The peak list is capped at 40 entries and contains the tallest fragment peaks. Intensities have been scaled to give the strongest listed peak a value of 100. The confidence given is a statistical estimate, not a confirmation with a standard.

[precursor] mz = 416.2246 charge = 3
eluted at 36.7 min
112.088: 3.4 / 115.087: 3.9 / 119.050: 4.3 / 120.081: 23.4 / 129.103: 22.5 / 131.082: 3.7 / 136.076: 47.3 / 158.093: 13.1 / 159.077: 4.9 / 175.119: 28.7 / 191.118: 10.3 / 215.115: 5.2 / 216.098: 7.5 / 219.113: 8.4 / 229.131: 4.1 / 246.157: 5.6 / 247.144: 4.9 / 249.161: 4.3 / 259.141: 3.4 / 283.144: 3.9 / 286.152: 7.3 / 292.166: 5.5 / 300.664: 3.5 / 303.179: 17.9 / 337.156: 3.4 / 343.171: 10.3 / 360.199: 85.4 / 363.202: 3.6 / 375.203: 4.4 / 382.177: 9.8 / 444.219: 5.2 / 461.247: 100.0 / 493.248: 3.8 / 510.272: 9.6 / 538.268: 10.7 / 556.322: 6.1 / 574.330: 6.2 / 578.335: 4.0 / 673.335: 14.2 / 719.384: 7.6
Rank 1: YKAFYITGGAR
Conf.: highly likely
Molecular formula: C59H87N15O15
Monoisotopic mass: 1245.6506 Da
Precursor error: +1.1 ppm
Backbone bonds with an ion: 9 of 10
Protein match: Arylsulfatase G (ARSG, Q96EG1)
Position in protein: 428-438
Residues whose order the peaks leave open: Y1-K2
Marked peaks: 461.247 = y5, 360.199 = y4, 136.076 = imm Y, 175.119 = y1, 120.081 = imm F, 303.179 = y3, 673.335 = b5, 158.093 = y1-NH3, 191.118 = int. AF-CO, 343.171 = y4-NH3, 382.177 = int. AFY, 510.272 = b4, 219.113 = int. AF, 719.384 = y7-H2O, 216.098 = int. TGG, 286.152 = y3-NH3, 574.330 = y6, 556.322 = y6-H2O, 246.157 = y2, 292.166 = b2, 444.219 = y5-NH3, 159.077 = int. TG, 229.131 = y2-NH3, 493.248 = b4-NH3, 131.082 = int. TG-CO, 363.202 = b3, 112.088 = imm R-NH3

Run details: The sample analysed here came from Homo sapiens. The proteins underwent trypsin digestion. For these spectra the fragmentation method was HCD.